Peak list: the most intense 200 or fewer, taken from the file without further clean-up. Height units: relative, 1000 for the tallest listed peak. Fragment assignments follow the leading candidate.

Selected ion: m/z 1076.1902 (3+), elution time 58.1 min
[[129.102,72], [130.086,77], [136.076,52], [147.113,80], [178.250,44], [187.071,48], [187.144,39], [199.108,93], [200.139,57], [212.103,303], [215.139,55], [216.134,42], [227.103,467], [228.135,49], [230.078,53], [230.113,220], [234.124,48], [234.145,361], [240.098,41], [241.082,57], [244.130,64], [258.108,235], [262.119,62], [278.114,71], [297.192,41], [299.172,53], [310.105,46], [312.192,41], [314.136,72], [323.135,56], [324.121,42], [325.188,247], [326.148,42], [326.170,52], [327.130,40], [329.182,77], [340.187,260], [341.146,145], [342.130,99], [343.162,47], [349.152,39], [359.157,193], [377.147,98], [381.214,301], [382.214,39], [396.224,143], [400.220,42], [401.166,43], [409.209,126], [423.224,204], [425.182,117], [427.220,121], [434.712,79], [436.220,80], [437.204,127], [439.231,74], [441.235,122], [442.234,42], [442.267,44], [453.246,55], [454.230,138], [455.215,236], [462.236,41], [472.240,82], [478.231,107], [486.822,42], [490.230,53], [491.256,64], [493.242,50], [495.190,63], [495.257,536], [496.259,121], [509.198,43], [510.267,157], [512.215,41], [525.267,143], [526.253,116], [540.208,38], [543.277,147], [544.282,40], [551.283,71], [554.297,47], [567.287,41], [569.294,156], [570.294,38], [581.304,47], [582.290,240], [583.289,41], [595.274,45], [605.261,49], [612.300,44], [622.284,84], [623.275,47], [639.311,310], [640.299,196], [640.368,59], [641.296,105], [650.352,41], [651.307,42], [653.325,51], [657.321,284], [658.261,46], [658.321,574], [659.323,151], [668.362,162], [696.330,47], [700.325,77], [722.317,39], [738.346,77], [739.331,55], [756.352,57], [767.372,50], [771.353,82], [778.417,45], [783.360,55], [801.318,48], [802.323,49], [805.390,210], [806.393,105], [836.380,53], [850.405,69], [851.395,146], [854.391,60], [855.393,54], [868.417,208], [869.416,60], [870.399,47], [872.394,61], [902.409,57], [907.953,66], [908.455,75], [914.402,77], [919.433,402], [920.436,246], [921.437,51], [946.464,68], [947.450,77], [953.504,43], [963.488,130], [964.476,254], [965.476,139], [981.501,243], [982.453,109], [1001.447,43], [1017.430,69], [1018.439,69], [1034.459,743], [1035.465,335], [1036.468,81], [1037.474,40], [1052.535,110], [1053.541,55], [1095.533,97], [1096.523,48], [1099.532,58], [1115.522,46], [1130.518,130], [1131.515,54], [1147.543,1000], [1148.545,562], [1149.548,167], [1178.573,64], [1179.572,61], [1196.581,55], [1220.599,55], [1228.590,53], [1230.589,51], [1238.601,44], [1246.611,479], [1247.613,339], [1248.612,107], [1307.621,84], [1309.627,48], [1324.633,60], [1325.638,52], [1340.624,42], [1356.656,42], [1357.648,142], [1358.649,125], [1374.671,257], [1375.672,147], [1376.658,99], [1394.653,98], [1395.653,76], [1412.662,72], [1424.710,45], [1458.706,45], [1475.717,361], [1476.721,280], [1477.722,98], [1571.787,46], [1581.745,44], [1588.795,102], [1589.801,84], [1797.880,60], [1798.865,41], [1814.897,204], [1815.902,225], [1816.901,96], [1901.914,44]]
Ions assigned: y1 +K 147.11; y2 +S 234.15; y3 +F 381.21; y4 +N 495.26; y5 +Y 658.32; y6 +F 805.39; y7 +N 919.43; y8 +D 1034.46; y9 +I 1147.54; y10 +V 1246.61; y11 +Q 1374.67; y12 +T 1475.72; y13 +L 1588.80; y15 +PE 1814.90; y15(2+) 907.95; y16 +S 1901.91; b2 +QE 258.11; b3 +T 359.16; b4 +I 472.24; b5 +A 543.28; b6 +N 657.32; b8 +PN 868.42; b9 +I 981.50; b10 +A 1052.54; b12 +GE 1238.60; b14 +SS 1412.66; y1-H2O 129.10; y1-NH3 130.09; y2-H2O 216.13; y4-NH3 478.23; y7-NH3 902.41; y8-NH3 1017.43; y9-NH3 1130.52; y10-H2O 1228.59; y11-H2O 1356.66; y11-NH3 1357.65; y13-NH3 1571.79; y15-NH3 1797.88; b2-H2O 240.10; b2-NH3 241.08; b3-H2O 341.15; b3-NH3 342.13; b4-H2O 454.23; b4-NH3 455.22; b5-H2O 525.27; b5-NH3 526.25; b6-H2O 639.31; b6-NH3 640.30; b8-H2O 850.41; b8-NH3 851.40; b9-H2O 963.49; b9-NH3 964.48; b12-H2O 1220.60; b13-H2O 1307.62; b14-H2O 1394.65; a2 230.11; a9 953.50; internal GE 187.07; internal TI-CO 187.14; internal PE-CO 199.11; internal NI-CO 200.14; internal NP 212.10; internal TI 215.14; internal PE 227.10; internal NI 228.14; internal DN 230.08; internal NF-CO 234.12; internal NF 262.12; internal YN 278.11; internal IAN 299.17; internal SPE 314.14; internal PNI 325.19; internal NPN 326.15; internal TQV 329.18; internal PEL 340.19; internal IDN 343.16; internal NFS 349.15; internal DNF 377.15; internal IANP 396.22; internal TIAN 400.22; internal ESSP 401.17; internal NFY 425.18; internal SPEL 427.22; internal NPNI 439.23; internal PELT 441.24; internal LTQV 442.27; internal PNIAG 453.25; internal IDNF 490.23; internal YNFS 512.22; internal DNFY 540.21; internal PELTQ 569.29; internal PNIAGE 582.29; internal PELTQV 668.36; imm Y 136.08; y3+i 382.21; y4+i 496.26; b5+i 544.28; internal PELTQ+i 570.29; internal PNIAGE+i 583.29; b6-NH3+i 641.30; y5+i 659.32; y6+i 806.39; b8+i 869.42; y15(2+)+i 908.46; y7+i 920.44; y7+2i 921.44; b9-NH3+i 965.48; y8-NH3+i 1018.44; y8+i 1035.47; y8+2i 1036.47; y8+3i 1037.47; b10+i 1053.54; y9-NH3+i 1131.52; y9+i 1148.55; y9+2i 1149.55; y10+i 1247.61; y10+2i 1248.61; y11-NH3+i 1358.65; y11+i 1375.67; b14-H2O+i 1395.65; y12+i 1476.72; y12+2i 1477.72; y13+i 1589.80; y15+i 1815.90; y15+2i 1816.90
Top candidate: QETIANPNIAGESSPELTQVIDNFYNFSK
Conf.: very strong
Precursor error: +0.7 ppm
Share of listed intensity explained: 81%
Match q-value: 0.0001
Neutral mass: 3225.549 Da
Order not fixed by the main ion series: Q1-E2, P7-N8, G11-E12, P15-E16

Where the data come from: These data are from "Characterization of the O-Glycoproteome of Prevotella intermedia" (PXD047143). The sample was taken from Prevotella intermedia ATCC 25611 = DSM 20706. Conditions of this sample: strain: ATCC 25611. Digestion was done with trypsin. Which instrument? Orbitrap Fusion Lumos.